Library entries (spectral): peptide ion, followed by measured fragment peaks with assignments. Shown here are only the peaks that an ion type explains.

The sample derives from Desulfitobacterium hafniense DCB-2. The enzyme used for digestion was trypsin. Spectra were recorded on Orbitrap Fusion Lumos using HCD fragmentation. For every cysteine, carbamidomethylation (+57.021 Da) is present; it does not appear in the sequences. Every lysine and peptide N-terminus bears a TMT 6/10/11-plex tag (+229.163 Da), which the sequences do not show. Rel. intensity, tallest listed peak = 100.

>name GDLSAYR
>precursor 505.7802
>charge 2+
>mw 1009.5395
# Peak m/z  Relative intensity  Annotation
136.076  87  imm. Y
158.093  31  y1-NH3+
175.120  94  y1+
230.171  54  cleaved tag
321.157  36  y2-NH3+
338.184  10  y2+
392.195  10  y3-NH3+
402.221  77  b2+
487.310  9  a3+
496.254  11  y4+
515.306  36  b3+
574.343  17  a4+
584.327  29  b4-H2O+
602.338  100  b4+
609.338  89  y5+
645.380  41  a5+
655.364  15  b5-H2O+
673.375  83  b5+
808.444  16  a6+
836.439  10  b6+
END
Reliability: confident

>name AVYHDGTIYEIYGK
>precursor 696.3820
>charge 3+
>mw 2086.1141
# Peak m/z  Relative intensity  Annotation
110.072  94  imm. H
136.076  40  imm. Y
230.171  70  cleaved tag
253.094  12  internal HD
301.209  12  b1+
350.705  13  b4++
376.278  44  y1+
400.279  28  b2+
408.219  68  b5++
433.300  64  y2+
436.729  51  b6++
478.248  100  b7-H2O++
487.254  39  b7++
563.343  73  b3+
596.364  79  y3+
700.401  12  b4+
709.449  29  y4+
815.428  14  b5+
838.491  15  y5+
1001.553  17  y6+
1002.560  19  y6+ isotope
END
Reliability: confident

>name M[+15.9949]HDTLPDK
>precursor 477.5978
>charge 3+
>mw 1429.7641
# Peak m/z  Relative intensity  Annotation
110.072  100  imm. H
230.171  24  cleaved tag
315.151  10  b3++
376.278  26  y1+
491.306  8  y2+
588.359  13  y3+
END
Reliability: probable

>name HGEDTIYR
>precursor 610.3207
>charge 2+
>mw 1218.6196
# Peak m/z  Relative intensity  Annotation
110.072  30  imm. H
136.076  57  imm. Y
158.093  23  y1-NH3+
175.120  100  y1+
230.171  90  cleaved tag
321.157  34  y2-NH3+
334.666  29  b4++
338.185  18  y2+
339.236  20  a1+
367.231  26  b1+
385.189  12  b5++
552.317  89  y4+
667.344  20  y5+
668.324  71  b4+
741.376  13  a5+
751.359  17  b5-H2O+
769.372  53  b5+
853.409  52  y7+
854.462  24  a6+
882.455  22  b6+
END
Reliability: confident

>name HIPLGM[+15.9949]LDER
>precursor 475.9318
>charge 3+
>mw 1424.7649
# Peak m/z  Relative intensity  Annotation
110.072  53  imm. H
158.093  6  y1-NH3+
175.119  29  y1+
230.171  57  cleaved tag
289.188  7  b3++
304.162  59  y2+
339.236  18  a1+
367.230  100  b1+
419.190  8  y3+
452.320  10  a2+
480.315  72  b2+
672.334  41  y6-CH4SO+
736.331  8  y6+
785.417  14  y7-CH4SO+
849.418  8  y7+
882.470  9  y8-CH4SO+
END
Reliability: confident

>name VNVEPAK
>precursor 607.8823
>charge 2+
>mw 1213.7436
# Peak m/z  Relative intensity  Annotation
186.124  6  internal NV-CO
214.119  6  internal NV
230.171  97  cleaved tag
301.245  29  a1+
329.240  30  b1+
376.278  32  y1+
415.289  6  a2+
443.284  48  b2+
447.315  7  y2+
514.358  27  a3+
542.353  26  b3+
544.369  100  y3+
599.370  7  parent-NH3++
643.401  16  a4+
655.401  12  y4-H2O+
671.396  55  b4+
673.412  22  y4+
768.450  4  b5+
772.481  11  y5+
811.492  3  a6+
839.487  6  b6+
869.498  4  y6-NH3+
886.524  25  y6+
END
Reliability: confident